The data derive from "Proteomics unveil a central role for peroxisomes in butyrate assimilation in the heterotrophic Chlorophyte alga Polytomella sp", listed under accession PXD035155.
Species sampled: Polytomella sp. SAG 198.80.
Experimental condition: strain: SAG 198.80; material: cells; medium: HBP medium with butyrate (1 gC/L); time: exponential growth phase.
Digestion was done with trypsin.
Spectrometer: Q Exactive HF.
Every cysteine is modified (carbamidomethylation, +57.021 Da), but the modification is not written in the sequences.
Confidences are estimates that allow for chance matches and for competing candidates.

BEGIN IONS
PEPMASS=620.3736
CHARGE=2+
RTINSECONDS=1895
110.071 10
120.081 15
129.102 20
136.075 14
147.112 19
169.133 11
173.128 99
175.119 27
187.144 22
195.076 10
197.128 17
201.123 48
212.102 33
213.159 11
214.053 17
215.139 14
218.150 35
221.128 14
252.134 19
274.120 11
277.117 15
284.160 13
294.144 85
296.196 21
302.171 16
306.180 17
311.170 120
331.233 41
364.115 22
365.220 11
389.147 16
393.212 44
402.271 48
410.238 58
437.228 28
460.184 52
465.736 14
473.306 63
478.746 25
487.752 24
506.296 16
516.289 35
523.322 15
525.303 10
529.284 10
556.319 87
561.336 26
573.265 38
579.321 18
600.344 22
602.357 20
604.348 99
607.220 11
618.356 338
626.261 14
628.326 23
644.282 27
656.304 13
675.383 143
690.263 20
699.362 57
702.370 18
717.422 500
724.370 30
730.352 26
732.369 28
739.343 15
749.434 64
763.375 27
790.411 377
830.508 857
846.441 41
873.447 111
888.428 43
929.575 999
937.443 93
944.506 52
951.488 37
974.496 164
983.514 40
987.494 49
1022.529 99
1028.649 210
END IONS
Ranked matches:
  NPVVIVGSSVLR, 99%
Calculated mass: 1238.7347 Da
Cleavages seen: 7 of 11
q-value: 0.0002
Protein: 4Fe-4S Mo/W bis-MGD-type domain-containing protein (PPAR00522_LOCUS2517, A0A7S0YAQ0)
Observed mass: 1238.733 Da
Explained peaks: y1+ = 175.119, y5+ = 561.336, y6+ = 618.356, y7+ = 717.422, y8+ = 830.508, y9+ = 929.575, y10+ = 1028.649, b2+ = 212.102, b3+ = 311.170, b4+ = 410.238, b5+ = 523.322, y6-H2O+ = 600.344, b2-NH3+ = 195.076, b3-NH3+ = 294.144, b4-NH3+ = 393.212, b5-NH3+ = 506.296, internal PV-CO = 169.133, internal PV = 197.128, internal VI = 213.159, internal PVV = 296.196